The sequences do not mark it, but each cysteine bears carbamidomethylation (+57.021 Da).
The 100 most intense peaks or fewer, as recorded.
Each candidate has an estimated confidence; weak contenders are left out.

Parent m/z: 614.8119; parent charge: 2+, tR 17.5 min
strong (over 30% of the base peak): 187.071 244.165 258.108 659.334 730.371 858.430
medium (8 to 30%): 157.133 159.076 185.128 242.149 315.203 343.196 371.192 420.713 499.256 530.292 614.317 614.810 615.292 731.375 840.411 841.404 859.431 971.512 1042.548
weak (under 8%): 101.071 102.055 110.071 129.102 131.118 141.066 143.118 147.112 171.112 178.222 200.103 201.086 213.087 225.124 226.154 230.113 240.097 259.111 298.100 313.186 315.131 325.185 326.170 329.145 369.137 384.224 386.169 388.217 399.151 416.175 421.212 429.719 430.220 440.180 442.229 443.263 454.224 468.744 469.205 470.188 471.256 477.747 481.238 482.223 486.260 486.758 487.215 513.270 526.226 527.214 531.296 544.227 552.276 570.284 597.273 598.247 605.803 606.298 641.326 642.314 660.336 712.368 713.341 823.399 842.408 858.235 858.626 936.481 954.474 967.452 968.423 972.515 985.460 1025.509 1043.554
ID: GEALQAESQAPK (confidence 99%)
Monoisotopic mass: 1227.6095 Da
Intensity explained: 85%
Bonds covered: 10 of 11
Termini: one end was not made by the enzyme
Peak assignments: 101.071 = Q immonium | 102.055 = E immonium | 129.102 = y1-H2O | 147.112 = y1 | 157.133 = internal AL-CO | 159.076 = a2 | 185.128 = internal AL | 187.071 = b2 | 200.103 = internal QA | 201.086 = internal EA | 226.154 = y2-H2O | 230.113 = a3 | 240.097 = b3-H2O | 242.149 = internal LQ | 244.165 = y2 | 258.108 = b3 | 259.111 = b3 13C | 313.186 = internal ALQ | 315.203 = y3 | 329.145 = internal QAE | 343.196 = a4 | 371.192 = b4 | 384.224 = internal ALQA | 416.175 = internal QAES | 420.713 = y8-H2O^2 | 421.212 = y8-H2O^2 13C | 429.719 = y8^2 | 430.220 = y8^2 13C | 442.229 = internal EALQ | 443.263 = y4 | 477.747 = y9-NH3^2 | 481.238 = b5-H2O | 482.223 = b5-NH3 | 486.260 = y9^2 | 486.758 = y9^2 13C | 513.270 = y5-NH3 | 530.292 = y5 | 531.296 = y5 13C | 552.276 = b6-H2O | 570.284 = b6 | 605.803 = precursor-H2O^2 | 606.298 = precursor-H2O^2 13C | 614.810 = precursor^2 | 641.326 = y6-H2O | 642.314 = y6-NH3 | 659.334 = y6 | 660.336 = y6 13C | 713.341 = y7-NH3 | 730.371 = y7 | 731.375 = y7 13C | 841.404 = y8-NH3 | 842.408 = y8-NH3 13C | 858.430 = y8 | 859.431 = y8 13C | 967.452 = b10-H2O | 968.423 = b10-NH3 | 971.512 = y9 | 972.515 = y9 13C | 985.460 = b10 | 1042.548 = y10 | 1043.554 = y10 13C

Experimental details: The sample: run type: standard; material: synthetic tryptic peptide pool. Fragmentation: HCD; instrument: Orbitrap Fusion ETD. Material: synthetic peptides.